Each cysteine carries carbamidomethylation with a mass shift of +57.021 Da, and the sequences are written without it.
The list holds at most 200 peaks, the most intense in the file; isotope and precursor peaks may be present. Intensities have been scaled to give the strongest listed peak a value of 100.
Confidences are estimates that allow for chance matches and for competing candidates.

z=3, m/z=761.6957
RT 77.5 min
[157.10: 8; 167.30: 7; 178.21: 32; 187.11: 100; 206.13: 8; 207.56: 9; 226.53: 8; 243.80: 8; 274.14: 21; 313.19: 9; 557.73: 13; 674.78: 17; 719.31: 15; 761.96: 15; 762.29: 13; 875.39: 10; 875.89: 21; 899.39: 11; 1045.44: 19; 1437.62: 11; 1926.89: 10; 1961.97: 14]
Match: EFM(ox)GAHDVAAYSAALQAFLSPA (confidence 60%)
Fragment matches:
- y2+, 187.11
- y3+, 274.14
- b10+, 1045.44
- b14+, 1437.62
- b14++, 719.31
- b17++, 875.39
- b13-H2O++, 674.78
- internal ALQ, 313.19
- b17++ isotope, 875.89

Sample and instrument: Biological source: Mycolicibacterium smegmatis. Anti-FLAG M2 resin immunoprecipitation from lysates, elution with 3x FLAG peptide, tryptic digestion; nanoLC on Acclaim PepMap100 50 cm column coupled to Orbitrap Fusion Lumos, label-free. Experimental condition: material: cells; genotype: ApeB-FLAG; treatment: anhydrotetracycline induction; dose: 10 ng/mL anhydrotetracycline; time: stationary phase (24 h); medium: Middlebrook 7H9 with 0.2% glycerol and 0.05% Tween 80; extract: anti-FLAG immunoprecipitation eluate. For digestion, trypsin was used. Recorded with HCD fragmentation (instrument: Orbitrap Fusion Lumos).